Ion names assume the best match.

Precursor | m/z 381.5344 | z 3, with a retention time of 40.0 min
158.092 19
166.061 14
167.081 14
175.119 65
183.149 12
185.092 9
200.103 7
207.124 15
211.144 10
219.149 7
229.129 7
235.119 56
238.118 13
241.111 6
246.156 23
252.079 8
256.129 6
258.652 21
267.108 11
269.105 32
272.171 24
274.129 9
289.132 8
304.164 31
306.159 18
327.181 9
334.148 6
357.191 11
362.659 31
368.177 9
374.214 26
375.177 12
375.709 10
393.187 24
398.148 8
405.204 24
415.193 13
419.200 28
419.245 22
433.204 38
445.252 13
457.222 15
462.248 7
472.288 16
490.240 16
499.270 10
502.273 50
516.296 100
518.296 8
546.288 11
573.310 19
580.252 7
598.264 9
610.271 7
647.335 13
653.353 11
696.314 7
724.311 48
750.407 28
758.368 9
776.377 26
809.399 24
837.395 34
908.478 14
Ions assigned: 175.12: y_1 +R; 306.16: y_2 +M; 419.25: y_3 +L; 516.30: y_4 +P; 258.65: y_4 2+; 653.35: y_5 +H; 327.18: y_5 2+; 750.41: y_6 +P; 375.71: y_6 2+; 908.48: y_8 +SA; 235.12: b_2 +HP; 393.19: b_4 +SA; 490.24: b_5 +P; 158.09: y_1-NH3; 289.13: y_2-NH3; 499.27: y_4-NH3; 375.18: b_4-H2O; 207.12: a_2; 462.25: a_5; 238.12: int. PSA-H2O; 256.13: int. PSA; 445.25: int. PHPL
ID: HPSAPHPLMR
Match confidence: 0.99
Molecular formula: C50H79N17O12S | Calculated monoisotopic mass: 1141.5815 Da | Matched intensity: 41% | Backbone bonds with an ion: 7 of 9 | From protein: 2`,3`-cyclic-nucleotide 2`-phosphodiesterase, putative (SPO3542, Q5LMM1) | Neutral mass: 1141.581 Da
Further peaks fit a co-eluting peptide: VMHETLEER [z=3] - 304.16: y_2; 368.18: b_3; 433.20: y_3; 546.29: y_4; 598.26: b_5; 647.34: y_5; 776.38: y_6

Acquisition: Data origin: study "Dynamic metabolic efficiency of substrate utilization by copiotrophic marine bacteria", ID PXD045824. The study covers Alteromonas macleodii and Ruegeria pomeroyi DSS-3. Conditions of this sample: strain: DSS-3; material: cells; medium: acetate. Digest: trypsin. Note that the instrument was Orbitrap Fusion.